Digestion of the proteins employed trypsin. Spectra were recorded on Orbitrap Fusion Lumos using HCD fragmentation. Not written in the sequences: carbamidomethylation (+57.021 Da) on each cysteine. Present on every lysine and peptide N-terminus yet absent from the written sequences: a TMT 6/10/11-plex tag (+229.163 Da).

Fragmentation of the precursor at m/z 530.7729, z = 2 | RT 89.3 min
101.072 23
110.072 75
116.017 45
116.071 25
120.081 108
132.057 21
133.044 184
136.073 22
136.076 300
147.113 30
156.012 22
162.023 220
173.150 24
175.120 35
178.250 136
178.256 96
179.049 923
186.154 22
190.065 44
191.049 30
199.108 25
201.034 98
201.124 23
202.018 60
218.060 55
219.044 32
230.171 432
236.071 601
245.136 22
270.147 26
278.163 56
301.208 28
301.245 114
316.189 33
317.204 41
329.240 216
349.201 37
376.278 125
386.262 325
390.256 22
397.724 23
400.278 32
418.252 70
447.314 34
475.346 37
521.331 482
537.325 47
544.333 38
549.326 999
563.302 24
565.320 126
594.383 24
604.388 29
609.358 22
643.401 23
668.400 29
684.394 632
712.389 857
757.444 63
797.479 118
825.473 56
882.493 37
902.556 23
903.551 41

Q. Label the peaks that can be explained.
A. 179.05 = y1 | 236.07 = y2 | 329.24 = b1 | 386.26 = b2 | 549.33 = b3 | 712.39 = b4 | 825.47 = b5 | 882.49 = b6 | 218.06 = y2-H2O | 301.25 = a1 | 521.33 = a3 | 684.39 = a4 | 797.48 = a5 | 133.04 = imm C(cam) | 136.08 = imm Y | 230.17 = tag ion

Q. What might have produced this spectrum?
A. VGYYIGC (0.98)